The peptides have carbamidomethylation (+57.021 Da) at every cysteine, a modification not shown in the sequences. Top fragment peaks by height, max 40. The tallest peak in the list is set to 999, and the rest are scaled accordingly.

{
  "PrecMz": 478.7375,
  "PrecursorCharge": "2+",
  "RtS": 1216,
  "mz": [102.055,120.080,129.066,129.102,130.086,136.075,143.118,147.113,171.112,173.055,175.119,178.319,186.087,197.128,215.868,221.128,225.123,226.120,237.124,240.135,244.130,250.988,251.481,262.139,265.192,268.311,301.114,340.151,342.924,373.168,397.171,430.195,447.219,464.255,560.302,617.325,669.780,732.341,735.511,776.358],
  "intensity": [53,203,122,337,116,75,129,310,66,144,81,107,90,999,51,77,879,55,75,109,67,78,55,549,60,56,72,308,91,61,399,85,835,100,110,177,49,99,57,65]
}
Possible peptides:
1. (-17.03)-QLDGLGQDK - confident
Formula: C40H65N11O16
Monoisotopic mass: 955.4611 Da
Mass error: -0.7 ppm
Matched intensity: 77%
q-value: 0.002
Observed mass: 955.460 Da
Stretches of unproven order: Q1-L2, G6-Q7
Peak identities: [(197.128, "a2"), (225.123, "b2"), (447.219, "y4"), (262.139, "y2"), (397.171, "b4"), (129.102, "y1-H2O"), (147.113, "y1"), (340.151, "b3"), (617.325, "y6"), (173.055, "int(DG)"), (143.118, "int(GL-CO)"), (130.086, "y1-NH3"), (560.302, "y5"), (186.087, "int(GQ)"), (430.195, "y4-NH3"), (301.114, "int(GQD)"), (244.130, "y2-H2O"), (171.112, "int(GL)"), (373.168, "y3-NH3")]

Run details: Organism(s): Xenopus laevis. The proteins had been digested by trypsin. Recorded on Orbitrap Fusion Lumos.